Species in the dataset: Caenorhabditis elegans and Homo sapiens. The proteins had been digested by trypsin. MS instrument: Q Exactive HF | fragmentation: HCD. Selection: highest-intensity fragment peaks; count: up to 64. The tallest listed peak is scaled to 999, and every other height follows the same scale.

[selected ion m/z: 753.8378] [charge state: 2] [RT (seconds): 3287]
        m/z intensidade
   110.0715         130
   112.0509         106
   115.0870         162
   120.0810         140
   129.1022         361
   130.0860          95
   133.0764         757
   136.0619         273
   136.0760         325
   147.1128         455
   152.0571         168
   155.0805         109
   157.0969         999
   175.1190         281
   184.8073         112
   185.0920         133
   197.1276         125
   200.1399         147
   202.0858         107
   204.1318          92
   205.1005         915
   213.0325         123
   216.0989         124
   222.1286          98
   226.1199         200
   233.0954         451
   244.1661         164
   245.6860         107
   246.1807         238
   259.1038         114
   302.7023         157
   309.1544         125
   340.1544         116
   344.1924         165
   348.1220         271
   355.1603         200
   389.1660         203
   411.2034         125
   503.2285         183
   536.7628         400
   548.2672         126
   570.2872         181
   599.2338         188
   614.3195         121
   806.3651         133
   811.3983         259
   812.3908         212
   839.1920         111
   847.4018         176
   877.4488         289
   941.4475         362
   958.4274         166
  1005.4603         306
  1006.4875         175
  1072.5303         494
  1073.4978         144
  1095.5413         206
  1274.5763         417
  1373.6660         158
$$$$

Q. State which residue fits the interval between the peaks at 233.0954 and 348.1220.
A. The observed gap, 115.0266, agrees with the residue mass of aspartate (D), 115.0269.

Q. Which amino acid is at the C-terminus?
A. That is lysine (K).

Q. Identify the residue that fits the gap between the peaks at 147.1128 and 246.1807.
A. Gap 99.0679: valine (V), residue mass 99.0684.

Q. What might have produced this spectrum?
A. TMDSPQEEDVEVK, 99%

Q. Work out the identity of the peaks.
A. 147.1128 y1+, 246.1807 y2+, 847.4018 y7+, 536.7628 y9++, 1274.5763 y11+, 233.0954 b2+, 348.1220 b3+, 129.1022 y1-H2O+, 130.0860 y1-NH3+, 958.4274 y8-NH3+, 205.1005 a2+, 355.1603 int(PQE), 599.2338 int(PQEED)